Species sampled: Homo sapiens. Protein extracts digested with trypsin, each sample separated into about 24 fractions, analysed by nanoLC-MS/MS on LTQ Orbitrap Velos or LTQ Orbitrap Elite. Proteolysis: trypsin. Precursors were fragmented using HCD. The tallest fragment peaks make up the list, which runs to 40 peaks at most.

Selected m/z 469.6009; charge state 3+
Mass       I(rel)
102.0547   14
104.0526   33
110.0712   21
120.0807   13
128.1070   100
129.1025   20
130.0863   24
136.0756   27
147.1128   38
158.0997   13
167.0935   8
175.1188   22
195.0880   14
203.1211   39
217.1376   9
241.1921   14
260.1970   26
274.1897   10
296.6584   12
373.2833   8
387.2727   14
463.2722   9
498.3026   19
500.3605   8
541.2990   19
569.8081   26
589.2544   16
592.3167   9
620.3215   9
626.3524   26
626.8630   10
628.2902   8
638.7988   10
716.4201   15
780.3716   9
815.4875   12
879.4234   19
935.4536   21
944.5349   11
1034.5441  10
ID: (ac)-LLGHEVEDVIIK (near certain, 99%)
Mods: acetylation on the N-terminus; Theoretical neutral mass: 1405.7817 Da; Error: -0.6 ppm; Matched intensity: 60%; Cleavages seen: 10 of 11; Protein: Regulator of nonsense transcripts 1 (UPF1, Q92900); Residues: 456-467; Organism: Homo sapiens; Order not shown by the fragments: E7-D8
Interpreted peaks:
* 147.1128 = y1
* 260.1970 = y2
* 373.2833 = y3
* 716.4201 = y6
* 815.4875 = y7
* 944.5349 = y8
* 541.2990 = y9^2
* 569.8081 = y10^2
* 626.3524 = y11^2
* 463.2722 = b4
* 592.3167 = b5
* 296.6584 = b5^2
* 935.4536 = b8
* 129.1025 = y1-H2O
* 130.0863 = y1-NH3
* 128.1070 = a1
* 241.1921 = a2
* 167.0935 = int GH-CO
* 195.0880 = int GH
* 102.0547 = immonium E
* 110.0712 = immonium H